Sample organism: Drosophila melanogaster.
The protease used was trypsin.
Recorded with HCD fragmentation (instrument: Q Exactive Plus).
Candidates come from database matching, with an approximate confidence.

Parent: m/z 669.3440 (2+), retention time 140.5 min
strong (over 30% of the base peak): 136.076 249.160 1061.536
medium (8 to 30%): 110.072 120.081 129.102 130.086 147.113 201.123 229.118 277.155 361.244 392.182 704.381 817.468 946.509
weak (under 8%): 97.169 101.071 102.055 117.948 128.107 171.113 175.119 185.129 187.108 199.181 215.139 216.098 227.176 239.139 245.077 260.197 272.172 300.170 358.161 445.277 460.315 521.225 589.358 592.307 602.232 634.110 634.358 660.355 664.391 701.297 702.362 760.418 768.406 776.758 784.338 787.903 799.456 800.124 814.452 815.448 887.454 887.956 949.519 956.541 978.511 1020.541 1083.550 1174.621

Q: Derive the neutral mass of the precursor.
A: From (m/z − 1.00728) × 2 we get 1336.673 Da.

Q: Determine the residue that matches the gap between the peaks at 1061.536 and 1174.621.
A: Spacing 113.085 -> leucine or isoleucine (L/I), residue mass 113.084.

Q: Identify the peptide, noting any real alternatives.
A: YIDELDEVTLK - near certain

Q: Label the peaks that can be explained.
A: 102.055 = immonium E, 129.102 = y1-H2O+, 130.086 = y1-NH3+, 136.076 = immonium Y, 147.113 = y1+, 201.123 = internal VT, 215.139 = internal TL, 229.118 = internal ID, 245.077 = internal DE, 249.160 = a2+, 260.197 = y2+, 277.155 = b2+, 358.161 = internal IDE, 361.244 = y3+, 392.182 = b3+, 460.315 = y4+, 521.225 = b4+, 589.358 = y5+, 704.381 = y6+, 799.456 = y7-H2O+, 817.468 = y7+, 946.509 = y8+, 1061.536 = y9+, 1174.621 = y10+

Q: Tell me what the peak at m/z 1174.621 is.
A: m/z 1174.621 is y10+: the last 10 residues (IDELDEVTLK), charge 1+.

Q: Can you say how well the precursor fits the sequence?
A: The m/z calculates to 669.3454, so the error is -2.1 ppm.